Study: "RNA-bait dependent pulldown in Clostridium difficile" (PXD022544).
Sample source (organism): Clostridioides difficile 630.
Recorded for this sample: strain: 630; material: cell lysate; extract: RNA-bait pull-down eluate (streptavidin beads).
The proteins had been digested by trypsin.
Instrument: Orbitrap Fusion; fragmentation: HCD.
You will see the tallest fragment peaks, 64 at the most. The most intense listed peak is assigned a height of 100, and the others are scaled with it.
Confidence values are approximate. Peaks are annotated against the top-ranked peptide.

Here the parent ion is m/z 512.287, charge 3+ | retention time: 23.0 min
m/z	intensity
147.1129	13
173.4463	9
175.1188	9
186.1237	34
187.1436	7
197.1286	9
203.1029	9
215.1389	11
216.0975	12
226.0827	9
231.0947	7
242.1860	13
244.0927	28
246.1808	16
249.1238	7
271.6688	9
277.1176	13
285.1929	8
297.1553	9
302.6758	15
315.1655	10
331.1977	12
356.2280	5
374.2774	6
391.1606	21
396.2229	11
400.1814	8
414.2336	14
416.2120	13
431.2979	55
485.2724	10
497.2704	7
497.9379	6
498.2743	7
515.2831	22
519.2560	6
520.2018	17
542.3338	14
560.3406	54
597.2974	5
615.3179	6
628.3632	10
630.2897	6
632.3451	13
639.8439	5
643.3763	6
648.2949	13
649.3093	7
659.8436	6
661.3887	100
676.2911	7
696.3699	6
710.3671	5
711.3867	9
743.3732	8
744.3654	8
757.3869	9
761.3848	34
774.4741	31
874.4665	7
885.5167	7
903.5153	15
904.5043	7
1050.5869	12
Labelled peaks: 661.3887 [y6] | 431.2979 [y4] | 560.3406 [y5] | 186.1237 [int. GK] | 761.3848 [b6] | 774.4741 [y7] | 244.0927 [int. NE] | 391.1606 [int. NEF] | 520.2018 [int. NEFE] | 246.1808 [y2] | 903.5153 [y8] | 542.3338 [y5-H2O] | 414.2336 [int. EGKV] | 242.1860 [b2] | 147.1129 [y1] | 416.2120 [int. TEGK] | 632.3451 [b5] | 277.1176 [int. EF] | 1050.5869 [y9] | 216.0975 [int. NE-CO] | 331.1977 [y6++] | 215.1389 [int. LT] | 485.2724 [b4] | 315.1655 [int. EGK] | 711.3867 [y12++] | 297.1553 [int. EGK-H2O] | 226.0827 [int. NE-H2O] | 271.6688 [y5-H2O++] | 197.1286 [int. LT-H2O] | 743.3732 [b6-H2O] | 285.1929 [int. GKV] | 187.1436 [int. LT-CO] | 874.4665 [b7] | 249.1238 [int. EF-CO] | 374.2774 [y3] | 519.2560 [int. KNEF] | 643.3763 [y6-H2O] | 615.3179 [b5-NH3] | 356.2280 [b3]
Likeliest peptide: LKNEFELTEGKVK (confidence 0.99)
Modified residues: none | Formula: C69H115N17O22 | Calculated mass: 1533.8403 Da | Bonds covered: 12 of 12 | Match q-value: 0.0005 | From protein: Heat shock protein 90 (Heat shock protein HtpG)(High temperature protein G) (htpG, Q18D10) | Taxon: Clostridioides difficile | Observed mass: 1533.839 Da | Residues the ladder does not order: none